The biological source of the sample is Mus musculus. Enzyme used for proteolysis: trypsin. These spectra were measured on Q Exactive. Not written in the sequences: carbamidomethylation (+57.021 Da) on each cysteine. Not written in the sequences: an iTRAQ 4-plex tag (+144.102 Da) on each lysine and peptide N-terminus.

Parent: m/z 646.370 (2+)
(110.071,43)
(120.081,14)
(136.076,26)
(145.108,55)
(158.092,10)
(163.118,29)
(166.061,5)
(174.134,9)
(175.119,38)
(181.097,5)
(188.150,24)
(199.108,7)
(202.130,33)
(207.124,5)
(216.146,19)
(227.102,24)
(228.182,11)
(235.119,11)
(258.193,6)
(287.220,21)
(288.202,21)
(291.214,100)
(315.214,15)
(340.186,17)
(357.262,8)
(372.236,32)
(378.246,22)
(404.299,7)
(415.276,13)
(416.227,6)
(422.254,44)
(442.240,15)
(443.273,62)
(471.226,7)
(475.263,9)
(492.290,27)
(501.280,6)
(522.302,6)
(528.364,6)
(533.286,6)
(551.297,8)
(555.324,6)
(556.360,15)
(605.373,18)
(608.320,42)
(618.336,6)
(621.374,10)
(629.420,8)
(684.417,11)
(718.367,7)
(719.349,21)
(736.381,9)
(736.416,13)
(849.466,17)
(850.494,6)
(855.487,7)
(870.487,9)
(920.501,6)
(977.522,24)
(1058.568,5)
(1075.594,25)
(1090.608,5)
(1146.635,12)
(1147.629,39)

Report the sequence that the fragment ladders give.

Precursor (2+) at m/z 646.370: neutral mass 1290.725 Da.

Stepping through the y ions from the C-terminus, beginning from water plus a proton (19.018):
y1 291.214: +272.196 = K(+144.10)
y2 422.254: +131.040 = M
y3 551.297: +129.043 = E
y4 608.320: +57.023 = G
y5 736.381: +128.061 = Q
y6 849.466: +113.085 = L/I
y7 920.501: +71.035 = A
y8 977.522: +57.021 = G
y9 1090.608: +113.086 = L/I
Difference between MH+ and the last y ion: 201.12 = G with the terminal +144.10

b series (read from the N-terminus; start 1.007, a proton):
b1 202.130: +201.123 = G with the terminal +144.10
b2 315.214: +113.084 = L/I
b3 372.236: +57.022 = G
b4 443.273: +71.037 = A
b5 556.360: +113.087 = L/I
b6 684.417: +128.057 = Q
b? 870.487: +186.070 = perhaps W, or A + D, or E + G (order unknown)
From the last b ion up to MH+ less water: 403.24 = perhaps K(+144.10) + M (order unknown)

The peptide GIGALQGEMK is the match, with a theoretical mass of 1290.721 Da. The ladders do not distinguish L from I.

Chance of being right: 99%
Fragment ions: {"291.214": "y1", "443.273": "b4", "145.108": "whole tag", "422.254": "y2", "608.320": "y4", "202.130": "b1", "372.236": "b3", "977.522": "y8", "719.349": "y5-NH3", "287.220": "a2", "849.466": "y6", "315.214": "b2", "556.360": "b5", "415.276": "a4", "684.417": "b6", "870.487": "b8", "174.134": "a1", "736.381": "y5", "551.297": "y3", "718.367": "y5-H2O", "528.364": "a5", "533.286": "y3-H2O", "416.227": "y6-H2O²⁺", "920.501": "y7", "1090.608": "y9"}